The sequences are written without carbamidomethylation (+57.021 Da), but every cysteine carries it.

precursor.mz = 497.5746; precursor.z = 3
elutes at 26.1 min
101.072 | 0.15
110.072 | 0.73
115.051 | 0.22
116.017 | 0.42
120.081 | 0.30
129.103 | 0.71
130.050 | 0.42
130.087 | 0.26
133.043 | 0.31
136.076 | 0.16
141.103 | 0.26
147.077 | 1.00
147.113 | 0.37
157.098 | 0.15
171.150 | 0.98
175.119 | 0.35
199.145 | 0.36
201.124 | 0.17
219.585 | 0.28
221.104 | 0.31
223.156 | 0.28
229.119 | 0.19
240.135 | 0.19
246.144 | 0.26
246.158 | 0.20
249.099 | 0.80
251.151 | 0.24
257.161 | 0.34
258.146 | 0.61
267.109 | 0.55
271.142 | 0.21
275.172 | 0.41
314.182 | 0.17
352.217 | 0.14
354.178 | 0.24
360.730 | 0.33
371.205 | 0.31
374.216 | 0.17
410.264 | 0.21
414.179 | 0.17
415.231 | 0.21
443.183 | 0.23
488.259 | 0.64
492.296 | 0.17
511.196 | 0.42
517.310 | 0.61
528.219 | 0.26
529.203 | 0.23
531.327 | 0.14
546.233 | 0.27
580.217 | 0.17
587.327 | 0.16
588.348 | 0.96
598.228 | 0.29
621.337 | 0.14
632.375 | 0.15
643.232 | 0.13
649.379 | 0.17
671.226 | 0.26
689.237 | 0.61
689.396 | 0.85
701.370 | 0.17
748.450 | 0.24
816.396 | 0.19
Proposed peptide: EHFDCLTAK[GG]QK 99%
PTMs: a diglycine remnant of ubiquitin on K9
Error: +2.4 ppm
Share of listed intensity explained: 47%
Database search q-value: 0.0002
Order not fixed by the main ion series: E1-H2
Peak identities: {"y4": 588.348, "y5": 689.396, "b2-H2O": 249.099, "imm H": 110.072, "y1-H2O": 129.103, "y2-NH3": 258.146, "y3": 517.310, "b5": 689.237, "b2": 267.109, "b4-H2O": 511.196, "y2": 275.172, "y1": 147.113, "y2-H2O": 257.161, "imm C(cam)": 133.043, "imm F": 120.081, "y1-NH3": 130.087, "b5-H2O": 671.226, "b4": 529.203, "b7-H2O++": 443.183, "internal-TAK[GG]": 415.231, "b3": 414.179, "imm Q": 101.072}

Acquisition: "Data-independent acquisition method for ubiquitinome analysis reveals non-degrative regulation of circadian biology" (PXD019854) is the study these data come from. Sample: Homo sapiens. Lysis in SDC buffer, reduction/alkylation, trypsin/LysC digestion; basic reversed-phase fractionation into 96 fractions concatenated into pools; K-ε-GG antibody diGly enrichment; nanoLC (50 cm C18) on Q Exactive HF-X, DDA Top12 HCD for library. Peptides were generated by digestion with trypsin. Peptide fragmentation: HCD.